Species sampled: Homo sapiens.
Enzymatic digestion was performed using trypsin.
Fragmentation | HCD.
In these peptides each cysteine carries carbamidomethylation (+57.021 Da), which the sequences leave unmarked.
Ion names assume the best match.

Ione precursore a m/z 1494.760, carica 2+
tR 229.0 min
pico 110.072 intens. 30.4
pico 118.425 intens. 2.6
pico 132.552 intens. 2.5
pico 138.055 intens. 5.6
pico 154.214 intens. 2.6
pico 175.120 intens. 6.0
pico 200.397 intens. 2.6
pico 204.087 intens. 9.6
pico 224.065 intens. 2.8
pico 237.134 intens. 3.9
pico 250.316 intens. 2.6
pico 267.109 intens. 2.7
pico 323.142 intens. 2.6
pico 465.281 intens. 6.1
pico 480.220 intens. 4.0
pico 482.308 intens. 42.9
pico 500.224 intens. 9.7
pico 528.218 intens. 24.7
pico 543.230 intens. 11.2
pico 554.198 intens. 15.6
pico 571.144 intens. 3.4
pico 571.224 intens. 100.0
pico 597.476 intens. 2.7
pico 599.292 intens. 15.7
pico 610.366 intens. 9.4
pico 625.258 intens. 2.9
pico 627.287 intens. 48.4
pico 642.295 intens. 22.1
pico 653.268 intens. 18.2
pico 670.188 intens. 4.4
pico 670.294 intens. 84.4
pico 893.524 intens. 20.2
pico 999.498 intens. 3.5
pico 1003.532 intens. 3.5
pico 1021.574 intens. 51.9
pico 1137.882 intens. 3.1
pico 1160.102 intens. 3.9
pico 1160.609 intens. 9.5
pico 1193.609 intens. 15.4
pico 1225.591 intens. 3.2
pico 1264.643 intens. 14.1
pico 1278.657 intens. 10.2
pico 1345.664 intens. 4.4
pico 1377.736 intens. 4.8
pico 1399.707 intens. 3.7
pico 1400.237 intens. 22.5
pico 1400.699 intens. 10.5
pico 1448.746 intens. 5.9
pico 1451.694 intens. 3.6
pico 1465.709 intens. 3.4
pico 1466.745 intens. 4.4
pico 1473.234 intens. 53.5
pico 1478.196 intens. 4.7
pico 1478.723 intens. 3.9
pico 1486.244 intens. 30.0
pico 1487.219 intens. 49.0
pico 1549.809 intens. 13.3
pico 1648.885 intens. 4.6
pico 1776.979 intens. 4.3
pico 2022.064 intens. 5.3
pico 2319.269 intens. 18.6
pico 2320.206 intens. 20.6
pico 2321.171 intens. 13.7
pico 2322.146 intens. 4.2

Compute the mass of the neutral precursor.
First m/z − 1.00728, then × 2: 2987.505 Da.

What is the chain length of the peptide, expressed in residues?
28 amino acid residues.

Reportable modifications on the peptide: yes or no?
Yes (carbamylation on the N-terminus).

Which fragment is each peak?
y1: 175.120
y4: 482.308
y5: 610.366
y8: 893.524
y9: 1021.574
y11: 1193.609
y12: 1264.643
y13: 1377.736
y15: 1549.809
y16: 1648.885
y17: 1776.979
y22^2+: 1160.102
y27^2+: 1399.707
b5: 571.224
b6: 670.294
y4-NH3: 465.281
a5: 543.230
a6: 642.295
prec-NH3^2+: 1486.244
internal HV: 237.134
internal EH: 267.109
Imm-H: 110.072
y22^2+ isotope: 1160.609

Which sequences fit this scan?
(carb)-FGGEHVPNSPFQVTALAGDQPSVQPPLR
Confidence: confident